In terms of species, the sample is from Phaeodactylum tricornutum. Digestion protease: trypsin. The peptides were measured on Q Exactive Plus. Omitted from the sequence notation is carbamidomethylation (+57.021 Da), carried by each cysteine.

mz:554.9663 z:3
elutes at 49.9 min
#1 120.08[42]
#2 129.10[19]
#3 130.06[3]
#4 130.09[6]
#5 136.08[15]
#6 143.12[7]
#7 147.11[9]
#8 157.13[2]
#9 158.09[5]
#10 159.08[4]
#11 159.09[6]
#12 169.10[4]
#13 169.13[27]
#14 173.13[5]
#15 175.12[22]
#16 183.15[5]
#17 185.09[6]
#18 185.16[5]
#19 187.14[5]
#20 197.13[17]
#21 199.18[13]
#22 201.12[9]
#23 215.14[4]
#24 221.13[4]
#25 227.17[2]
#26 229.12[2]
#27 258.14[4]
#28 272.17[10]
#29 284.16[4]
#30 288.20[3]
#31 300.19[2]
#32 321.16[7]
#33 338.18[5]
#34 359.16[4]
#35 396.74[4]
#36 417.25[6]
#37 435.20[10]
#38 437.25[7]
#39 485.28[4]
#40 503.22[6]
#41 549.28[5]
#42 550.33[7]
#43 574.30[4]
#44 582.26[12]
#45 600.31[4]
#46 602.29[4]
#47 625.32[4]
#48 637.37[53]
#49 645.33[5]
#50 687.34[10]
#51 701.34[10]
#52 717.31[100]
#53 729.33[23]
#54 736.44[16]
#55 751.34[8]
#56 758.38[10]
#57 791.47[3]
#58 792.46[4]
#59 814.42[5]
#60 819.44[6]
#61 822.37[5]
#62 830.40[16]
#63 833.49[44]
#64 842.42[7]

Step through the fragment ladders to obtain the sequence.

At charge 3+, a precursor m/z of 554.9663 gives a neutral mass of 1661.877 Da.

We read the y series from the C-terminus, starting from water plus a proton (19.018):
y1 175.12: +156.10 = R
y2 338.18: +163.06 = Y
y3 437.25: +99.07 = V
y4 550.33: +113.08 = L/I
y5 637.37: +87.04 = S
y6 736.44: +99.07 = V
y7 833.49: +97.05 = P
Gap from the last y ion to MH+: 829.39 = an unassigned stretch

b-ion ladder, read starting at the N-terminus, from a single proton (1.007):
b? 503.22: +502.21 = an unassigned stretch
b? 602.29: +99.07 = V
b? 717.31: +115.02 = D
b? 830.40: +113.09 = L/I

These singly charged ions give only part of the sequence: <gap 502.21>VDLPVSLVYR. L stands for leucine or isoleucine, which have the same mass.

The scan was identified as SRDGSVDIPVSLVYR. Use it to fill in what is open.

502.21 Da is SRDGS, whose residues add up to 502.214.
The whole peptide comes to 1661.874 Da, against 1661.877 measured.

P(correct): 99%
Ions assigned:
136.08 imm(Y)
158.09 y_1-17
169.13 internal PV-28
173.13 internal SL-28
175.12 y_1
197.13 internal PV
201.12 internal SL
229.12 internal DI
284.16 internal PVS
300.19 internal VSL
321.16 y_2-17
338.18 y_2
417.25 y_7^2+
437.25 y_3
503.22 b_5
550.33 y_4
574.30 a_6
602.29 b_6
637.37 y_5
717.31 b_7
736.44 y_6
830.40 b_8
833.49 y_7
Looks chimeric with: RYDFFLASDNM(ox)IR, charge 3, m/z 555.27; its peaks: y_2 288.20, b_3 435.20, y_4 549.28, b_4 582.26, b_5 729.33, y_6 751.34, y_7 822.37, b_6 842.42